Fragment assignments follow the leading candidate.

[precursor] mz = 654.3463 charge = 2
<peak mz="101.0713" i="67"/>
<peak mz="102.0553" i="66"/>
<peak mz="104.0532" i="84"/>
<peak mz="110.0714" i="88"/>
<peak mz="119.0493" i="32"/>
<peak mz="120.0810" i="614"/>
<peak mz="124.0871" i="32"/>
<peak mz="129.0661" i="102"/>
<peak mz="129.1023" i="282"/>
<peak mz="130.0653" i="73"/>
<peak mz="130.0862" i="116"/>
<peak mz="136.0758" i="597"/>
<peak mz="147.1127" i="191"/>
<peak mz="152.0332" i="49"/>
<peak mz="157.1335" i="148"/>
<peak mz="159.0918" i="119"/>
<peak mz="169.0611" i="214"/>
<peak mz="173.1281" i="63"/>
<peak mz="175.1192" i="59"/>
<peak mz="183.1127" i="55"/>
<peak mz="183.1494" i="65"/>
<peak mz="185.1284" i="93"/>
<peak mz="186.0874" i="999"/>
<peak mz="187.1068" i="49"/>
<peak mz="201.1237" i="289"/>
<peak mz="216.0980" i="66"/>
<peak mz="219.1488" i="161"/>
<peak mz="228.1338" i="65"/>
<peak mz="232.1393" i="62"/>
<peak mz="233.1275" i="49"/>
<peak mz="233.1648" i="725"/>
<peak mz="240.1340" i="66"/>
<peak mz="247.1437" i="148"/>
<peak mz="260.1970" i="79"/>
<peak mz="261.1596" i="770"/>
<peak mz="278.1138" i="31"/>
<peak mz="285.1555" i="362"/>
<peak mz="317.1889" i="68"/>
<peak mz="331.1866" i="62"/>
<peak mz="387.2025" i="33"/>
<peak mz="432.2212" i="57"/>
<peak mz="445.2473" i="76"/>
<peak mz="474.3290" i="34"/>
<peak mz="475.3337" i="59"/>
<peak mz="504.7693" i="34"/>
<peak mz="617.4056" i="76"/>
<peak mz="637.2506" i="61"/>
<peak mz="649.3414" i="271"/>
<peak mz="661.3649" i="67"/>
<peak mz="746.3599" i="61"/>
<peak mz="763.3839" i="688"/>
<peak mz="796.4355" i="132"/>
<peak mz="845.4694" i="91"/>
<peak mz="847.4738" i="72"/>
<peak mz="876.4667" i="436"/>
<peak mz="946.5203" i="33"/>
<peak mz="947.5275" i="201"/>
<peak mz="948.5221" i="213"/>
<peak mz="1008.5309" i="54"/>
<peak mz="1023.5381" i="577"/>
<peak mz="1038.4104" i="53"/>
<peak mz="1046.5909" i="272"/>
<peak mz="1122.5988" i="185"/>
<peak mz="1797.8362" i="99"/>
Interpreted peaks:
ion	m/z
y1 +R	175.1192
y2 +G	232.1393
y4 +NV	445.2473
y6 +GF	649.3414
y7 +N	763.3839
y8 +I	876.4667
y9 +F	1023.5381
y10 +V	1122.5988
b2 +GQ	186.0874
b3 +V	285.1555
b4 +F	432.2212
y7-NH3	746.3599
b2-NH3	169.0611
internal VF-CO	219.1488
internal QV	228.1338
internal FI-CO	233.1648
internal VF	247.1437
internal FI	261.1596
imm(Q)	101.0713
imm(F)	120.0810
ID: GQVFINGFNVGR
Chance of being right: 99%
Molecular formula: C59H90N18O16
Monoisotopic mass: 1306.6782 Da
Explained intensity: 59%
Backbone bonds with an ion: 8 of 11
From protein: Beta-galactosidase (NEMVEDRAFT_v1g161675, A7RQV8)
Location: 562-573

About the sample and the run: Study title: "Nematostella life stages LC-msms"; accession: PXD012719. The sample material stems from Nematostella vectensis. Proteins were cut into peptides with trypsin. Acquisition instrument: Q Exactive. Multiply charged fragments may be listed at their singly charged m/z, since the data were charge-deconvoluted.